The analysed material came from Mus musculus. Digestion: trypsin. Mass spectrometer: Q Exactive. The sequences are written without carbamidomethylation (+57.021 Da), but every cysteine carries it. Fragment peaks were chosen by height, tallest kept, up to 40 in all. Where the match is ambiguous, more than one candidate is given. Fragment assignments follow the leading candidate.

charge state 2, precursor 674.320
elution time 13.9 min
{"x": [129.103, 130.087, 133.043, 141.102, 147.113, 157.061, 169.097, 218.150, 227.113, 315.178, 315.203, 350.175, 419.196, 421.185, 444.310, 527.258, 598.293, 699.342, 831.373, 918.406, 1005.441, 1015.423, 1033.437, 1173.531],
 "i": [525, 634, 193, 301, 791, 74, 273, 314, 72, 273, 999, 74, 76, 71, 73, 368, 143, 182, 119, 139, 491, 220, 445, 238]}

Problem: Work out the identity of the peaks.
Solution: 147.113 y1 +K | 218.150 y2 +A | 315.203 y3 +P | 315.178 b3 +ASR | 527.258 b5 +PD | 598.293 b6 +A | 699.342 b7 +T | 350.175 b7^2 | 1033.437 b10 +CSS | 129.103 y1-H2O | 130.087 y1-NH3 | 918.406 y9-H2O | 421.185 b8-H2O^2 | 1015.423 b10-H2O | 1005.441 a10 | 141.102 PA-CO internal | 169.097 PA internal | 133.043 immonium C(cam)

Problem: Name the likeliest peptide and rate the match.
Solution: ASRPDATCSSPAK (prob. 99%)

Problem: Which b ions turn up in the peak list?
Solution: b3, b5, b6, b7 and b10.

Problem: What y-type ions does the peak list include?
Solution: y1, y2 and y3.